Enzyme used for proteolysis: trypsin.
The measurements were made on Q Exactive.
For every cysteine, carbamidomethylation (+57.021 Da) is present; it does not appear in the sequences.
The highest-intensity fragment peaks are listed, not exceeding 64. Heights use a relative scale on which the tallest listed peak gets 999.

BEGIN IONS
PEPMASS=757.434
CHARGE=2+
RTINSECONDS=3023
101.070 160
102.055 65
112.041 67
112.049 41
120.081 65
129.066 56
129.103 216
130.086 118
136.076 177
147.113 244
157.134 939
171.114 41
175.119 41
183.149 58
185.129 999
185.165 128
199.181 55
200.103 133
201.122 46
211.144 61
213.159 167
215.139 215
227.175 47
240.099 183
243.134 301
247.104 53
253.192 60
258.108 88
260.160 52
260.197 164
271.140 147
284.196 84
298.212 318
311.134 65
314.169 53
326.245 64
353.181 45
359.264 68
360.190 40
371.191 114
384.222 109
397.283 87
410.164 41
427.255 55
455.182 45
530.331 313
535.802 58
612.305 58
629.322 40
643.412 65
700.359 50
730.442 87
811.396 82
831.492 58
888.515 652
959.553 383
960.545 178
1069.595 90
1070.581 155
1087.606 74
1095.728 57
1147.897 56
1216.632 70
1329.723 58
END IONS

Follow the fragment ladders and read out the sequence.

Precursor m/z 757.434, charge 2+, neutral mass 1512.853 Da.

The y ions, taken from the C-terminus, build up from water plus a proton (19.018):
y1 147.113: +128.095 = K
y2 260.197: +113.084 = L/I
y3 359.264: +99.067 = V
y5 530.331: +171.067 = possibly G + N (order not shown)
y6 643.412: +113.081 = L/I
y7 730.442: +87.030 = S
y8 831.492: +101.050 = T
y9 888.515: +57.023 = G
y10 959.553: +71.038 = A
y11 1087.606: +128.053 = Q
y13 1329.723: +242.117 = possibly E + L/I, or N + Q (order not shown)
How far from the last y ion to MH+? 184.14 = possibly A + L/I (order not shown)

b series read N-terminus first; origin at a proton (1.007):
b2 185.129: +184.122 = possibly A + L/I (order not shown)
b3 298.212: +113.083 = L/I
b4 427.255: +129.043 = E

Together the steps give [184.122]LEQAGTSL[171.067]VLK, with each open stretch written as its mass. L is written for L/I.

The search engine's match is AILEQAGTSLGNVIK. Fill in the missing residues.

184.122 Da is AI, whose residues add up to 184.121.
171.067 Da is GN, whose residues add up to 171.064.
Total: 1512.851 Da calculated, 1512.853 Da from the precursor.

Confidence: 99%
Matched peaks: y1 at 147.113, y2 at 260.197, y3 at 359.264, y5 at 530.331, y6 at 643.412, y7 at 730.442, y8 at 831.492, y9 at 888.515, y10 at 959.553, y11 at 1087.606, y13 at 1329.723, b2 at 185.129, b3 at 298.212, b4 at 427.255, y1-H2O at 129.103, y1-NH3 at 130.086, y11-H2O at 1069.595, y11-NH3 at 1070.581, y11-NH3^2+ at 535.802, a2 at 157.134, internal AG at 129.066, internal LG at 171.114, internal VI-CO at 185.165, internal IL-CO at 199.181, internal QA at 200.103, internal SL at 201.122, internal VI at 213.159, internal LE-CO at 215.139, internal IL at 227.175, internal EQ-H2O at 240.099, internal LE at 243.134, internal EQ at 258.108, internal GNV at 271.140, internal LEQ-H2O at 353.181, internal LEQ at 371.191, internal LGNV at 384.222, imm Q at 101.070, imm E at 102.055